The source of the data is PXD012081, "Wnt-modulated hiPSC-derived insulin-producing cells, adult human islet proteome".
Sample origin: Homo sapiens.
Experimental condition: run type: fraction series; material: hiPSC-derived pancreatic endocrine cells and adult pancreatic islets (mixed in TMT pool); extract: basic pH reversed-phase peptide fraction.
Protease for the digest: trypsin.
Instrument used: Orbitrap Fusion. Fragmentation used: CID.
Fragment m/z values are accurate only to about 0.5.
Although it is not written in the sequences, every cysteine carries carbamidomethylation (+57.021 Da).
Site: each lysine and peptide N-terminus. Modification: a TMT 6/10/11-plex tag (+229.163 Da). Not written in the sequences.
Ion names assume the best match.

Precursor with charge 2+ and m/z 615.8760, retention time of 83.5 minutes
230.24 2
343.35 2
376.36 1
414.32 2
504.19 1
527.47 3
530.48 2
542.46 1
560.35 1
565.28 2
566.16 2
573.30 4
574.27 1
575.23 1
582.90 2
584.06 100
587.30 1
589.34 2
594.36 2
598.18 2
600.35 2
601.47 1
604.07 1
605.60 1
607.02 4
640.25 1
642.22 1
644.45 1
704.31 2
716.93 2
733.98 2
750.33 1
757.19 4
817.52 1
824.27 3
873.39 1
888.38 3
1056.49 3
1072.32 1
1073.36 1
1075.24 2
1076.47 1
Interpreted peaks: 704.31 (y6); 888.38 (y8 +AL); 527.47 (b3 +LAL); 1056.49 (b8); 589.34 (y5-H2O)
Peptide: LALPM[Oxidation]TALR
Est. probability: 90%
Could also be: none in contention
Modified residues: oxidation on M5
Calculated mass: 1229.7369 Da
Cleavages seen: 3 of 8
Species: Homo sapiens